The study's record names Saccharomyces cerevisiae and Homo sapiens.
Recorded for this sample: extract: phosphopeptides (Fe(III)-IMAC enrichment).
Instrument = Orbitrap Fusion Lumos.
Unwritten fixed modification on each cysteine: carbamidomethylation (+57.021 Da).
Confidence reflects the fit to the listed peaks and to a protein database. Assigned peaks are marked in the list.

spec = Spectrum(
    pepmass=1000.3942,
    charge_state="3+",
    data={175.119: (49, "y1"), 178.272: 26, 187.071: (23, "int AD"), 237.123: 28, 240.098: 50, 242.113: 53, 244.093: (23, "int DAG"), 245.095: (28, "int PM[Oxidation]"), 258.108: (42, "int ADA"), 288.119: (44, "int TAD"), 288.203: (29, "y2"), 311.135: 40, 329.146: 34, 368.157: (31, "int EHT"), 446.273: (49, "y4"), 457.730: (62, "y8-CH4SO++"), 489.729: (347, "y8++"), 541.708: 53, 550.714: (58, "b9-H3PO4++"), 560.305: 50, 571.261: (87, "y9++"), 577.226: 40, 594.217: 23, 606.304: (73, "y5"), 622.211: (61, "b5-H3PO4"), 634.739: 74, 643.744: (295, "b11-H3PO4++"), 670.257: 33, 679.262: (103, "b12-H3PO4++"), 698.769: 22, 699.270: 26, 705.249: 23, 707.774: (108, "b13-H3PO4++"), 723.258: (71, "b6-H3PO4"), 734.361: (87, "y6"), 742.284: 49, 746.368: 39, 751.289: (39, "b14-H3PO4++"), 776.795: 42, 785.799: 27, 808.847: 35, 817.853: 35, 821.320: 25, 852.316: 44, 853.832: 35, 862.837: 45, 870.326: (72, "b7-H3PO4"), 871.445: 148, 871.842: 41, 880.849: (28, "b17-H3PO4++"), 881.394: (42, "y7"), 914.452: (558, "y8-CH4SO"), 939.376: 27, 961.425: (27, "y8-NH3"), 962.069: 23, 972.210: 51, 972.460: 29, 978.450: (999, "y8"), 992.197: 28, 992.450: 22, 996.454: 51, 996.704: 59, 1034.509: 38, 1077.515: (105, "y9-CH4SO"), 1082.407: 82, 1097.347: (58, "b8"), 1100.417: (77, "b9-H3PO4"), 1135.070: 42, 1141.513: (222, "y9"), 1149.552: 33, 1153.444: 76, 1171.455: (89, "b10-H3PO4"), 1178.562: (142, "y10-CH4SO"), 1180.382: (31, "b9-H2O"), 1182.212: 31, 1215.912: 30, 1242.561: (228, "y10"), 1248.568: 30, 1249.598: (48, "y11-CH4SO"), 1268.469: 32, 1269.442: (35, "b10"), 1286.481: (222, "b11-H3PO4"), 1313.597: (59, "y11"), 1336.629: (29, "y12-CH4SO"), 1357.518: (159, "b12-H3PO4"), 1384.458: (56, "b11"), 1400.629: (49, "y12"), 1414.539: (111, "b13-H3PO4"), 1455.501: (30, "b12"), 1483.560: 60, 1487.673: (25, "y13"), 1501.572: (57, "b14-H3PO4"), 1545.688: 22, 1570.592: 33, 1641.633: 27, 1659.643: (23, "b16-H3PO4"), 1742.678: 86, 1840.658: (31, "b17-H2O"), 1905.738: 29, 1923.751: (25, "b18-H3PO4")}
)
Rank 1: [Acetyl]-S[Phospho]DEEHTFETADAGSSATYPM[Oxidation]QCSALR
Certainty: probable, 90%
Other candidates: [Acetyl]-SDEEHT[Phospho]FETADAGSSATYPM[Oxidation]QCSALR - outside chance, 10%
Mods: acetylation on the N-terminus, phosphorylation on S1 and oxidation on M20 | Formula: C119H180N33O52PS2 | Theoretical neutral mass: 2998.1634 Da | Error: -0.9 ppm | Explained intensity: 72% | Observed mass: 2998.161 Da